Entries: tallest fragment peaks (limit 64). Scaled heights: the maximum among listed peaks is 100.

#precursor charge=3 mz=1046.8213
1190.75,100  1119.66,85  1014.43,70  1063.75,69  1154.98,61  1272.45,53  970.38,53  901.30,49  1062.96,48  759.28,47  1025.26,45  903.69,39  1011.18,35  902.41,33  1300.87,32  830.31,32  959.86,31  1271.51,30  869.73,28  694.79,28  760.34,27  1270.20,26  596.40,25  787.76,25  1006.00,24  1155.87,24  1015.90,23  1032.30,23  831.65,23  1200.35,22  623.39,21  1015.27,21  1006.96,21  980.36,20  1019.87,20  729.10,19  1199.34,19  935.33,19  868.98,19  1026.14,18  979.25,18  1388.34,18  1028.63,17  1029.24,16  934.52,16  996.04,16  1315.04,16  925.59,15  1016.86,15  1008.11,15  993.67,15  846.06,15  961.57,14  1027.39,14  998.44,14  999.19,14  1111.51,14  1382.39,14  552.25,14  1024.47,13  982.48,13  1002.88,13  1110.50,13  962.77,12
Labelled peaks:
b10^2+	694.79
y4	759.28
y4 M+1	760.34
b12^2+	787.76
y5	830.31
b13^2+	869.73
y6	901.30
y6 M+1	902.41
b15^2+	970.38
y7	1014.43
y7 M+1	1015.27
b17^2+	1062.96
b18-H2O^2+	1110.50
b18^2+	1119.66
b19^2+	1154.98
b20^2+	1190.75
b21^2+	1272.45
b22^2+	1300.87
Top candidate: (tmt)-TWGC(cam)SHNNSDGEYMAGQLAAYGYK(tmt) (99%)
Modified residues: a TMT 6/10/11-plex tag on the N-terminus, carbamidomethylation on C4 and a TMT 6/10/11-plex tag on K24
Formula: C131[13C]8H202N34[15N]2O43S2
Matched intensity: 46%
Backbone bonds with an ion: 10 of 23
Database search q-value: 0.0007
Protein match: Threonylcarbamoyladenosine tRNA methylthiotransferase (CDKAL1, Q5VV42)
Protein's organism: Homo sapiens
Neutral mass: 3137.442 Da

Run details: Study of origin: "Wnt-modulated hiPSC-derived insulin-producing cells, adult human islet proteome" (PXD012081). Organism(s): Homo sapiens. Sample conditions: run type: fraction series; material: hiPSC-derived pancreatic endocrine cells and adult pancreatic islets (mixed in TMT pool); extract: basic pH reversed-phase peptide fraction. Proteolytic enzyme: trypsin. These are CID spectra acquired on Orbitrap Fusion. Fragment m/z values are accurate only to about 0.5.